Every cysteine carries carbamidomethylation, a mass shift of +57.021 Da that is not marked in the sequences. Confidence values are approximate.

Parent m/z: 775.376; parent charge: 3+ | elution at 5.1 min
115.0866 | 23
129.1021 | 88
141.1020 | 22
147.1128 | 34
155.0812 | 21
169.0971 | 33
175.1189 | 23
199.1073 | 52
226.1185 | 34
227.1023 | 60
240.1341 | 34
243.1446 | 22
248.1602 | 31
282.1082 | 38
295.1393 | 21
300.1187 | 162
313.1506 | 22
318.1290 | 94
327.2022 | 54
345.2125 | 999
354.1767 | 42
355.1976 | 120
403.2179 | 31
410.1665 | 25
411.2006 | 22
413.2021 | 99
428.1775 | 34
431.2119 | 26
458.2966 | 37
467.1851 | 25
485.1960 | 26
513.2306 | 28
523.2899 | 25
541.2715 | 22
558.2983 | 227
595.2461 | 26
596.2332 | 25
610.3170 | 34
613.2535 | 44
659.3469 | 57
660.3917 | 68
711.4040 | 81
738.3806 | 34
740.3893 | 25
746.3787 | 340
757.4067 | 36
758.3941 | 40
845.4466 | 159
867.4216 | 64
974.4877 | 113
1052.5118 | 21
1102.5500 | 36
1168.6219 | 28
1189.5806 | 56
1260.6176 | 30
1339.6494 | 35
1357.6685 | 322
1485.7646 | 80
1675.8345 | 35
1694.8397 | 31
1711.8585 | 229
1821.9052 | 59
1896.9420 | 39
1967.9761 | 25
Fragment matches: 746.3787 (y7+) | 1357.6685 (y13+) | 1711.8585 (y16+) | 558.2983 (y5+) | 845.4466 (y8+) | 355.1976 (int PEK) | 974.4877 (y9+) | 1485.7646 (y14+) | 227.1023 (int PE) | 1821.9052 (y17-H2O+) | 659.3469 (y6+) | 1189.5806 (y11+) | 199.1073 (int TP) | 613.2535 (b7+) | 354.1767 (int PAGQ) | 1896.9420 (y18+) | 1102.5500 (y10+) | 1339.6494 (y13-H2O+) | 428.1775 (b5+) | 610.3170 (int PEKPAS) | 226.1185 (int QP) | 169.0971 (int PA) | 1694.8397 (y16-NH3+) | 1260.6176 (y12+) | 513.2306 (int PASQE) | 485.1960 (b6+) | 595.2461 (b7-H2O+) | 596.2332 (b7-NH3+) | 410.1665 (b5-H2O+) | 523.2899 (int PEKPA) | 467.1851 (b6-H2O+) | 1967.9761 (y19+) | 175.1189 (y1+) | 541.2715 (y5-NH3+) | 313.1506 (int PSQ) | 141.1020 (int PA-CO) | 155.0812 (int GP) | 295.1393 (int PSQ-H2O)
Proposed peptide: DSGPAGQPEKPASQEVSTPSQAR
Probability: 98%
PTMs: none
Molecular formula: C95H154N30O38
Theoretical neutral mass: 2323.1040 Da
Share of listed intensity explained: 54%
Backbone bonds with an ion: 15 of 22
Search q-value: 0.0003
Order not shown by the fragments: D1-P4, P8-E9, P19-A22

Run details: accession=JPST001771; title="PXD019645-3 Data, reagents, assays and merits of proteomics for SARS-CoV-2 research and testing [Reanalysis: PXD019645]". Digestion was done with trypsin. Spectra from Orbitrap Fusion Lumos.